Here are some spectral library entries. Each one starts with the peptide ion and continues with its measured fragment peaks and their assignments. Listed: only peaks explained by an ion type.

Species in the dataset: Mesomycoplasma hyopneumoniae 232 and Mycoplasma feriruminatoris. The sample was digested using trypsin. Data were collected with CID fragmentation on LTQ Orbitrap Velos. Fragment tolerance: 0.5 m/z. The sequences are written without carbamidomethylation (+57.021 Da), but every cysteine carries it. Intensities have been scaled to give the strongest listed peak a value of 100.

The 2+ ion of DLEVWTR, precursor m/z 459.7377
690.40|100 y5
561.34|84 y4
358.17|55 b3
201.09|49 a2
229.09|41 b2
691.39|17 y5 13C
562.45|14 y4 13C
276.17|12 y2
429.26|8 a4
345.67|7 y5++
175.08|7 y1
643.40|7 b5
744.40|6 b6
340.23|6 b3-H2O
462.29|5 y3
402.23|5 y6++
672.46|4 y5-H2O
359.18|3 b3 13C
673.48|2 y5-H2O 13C
644.40|1 b5 13C
Estimated probability: 99%

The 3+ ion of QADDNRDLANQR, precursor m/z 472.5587
493.93|100 y8++
412.16|33 b4-H2O
608.99|22 y10++
488.34|20 y4
417.29|15 y3
798.35|11 b7-NH3
399.40|11 b7-H2O++
551.47|10 y9++
601.41|5 y5
297.11|4 b3-H2O
489.32|4 y4 13C
911.42|4 b8-NH3
799.34|3 b7-NH3 13C
418.30|3 y3 13C
436.96|3 y7++
700.45|3 b6
716.38|3 y6
303.22|2 y2
430.16|2 b4
341.80|2 b6-H2O++
602.36|2 y5 13C
912.37|1 b8-NH3 13C
Estimated probability: 99%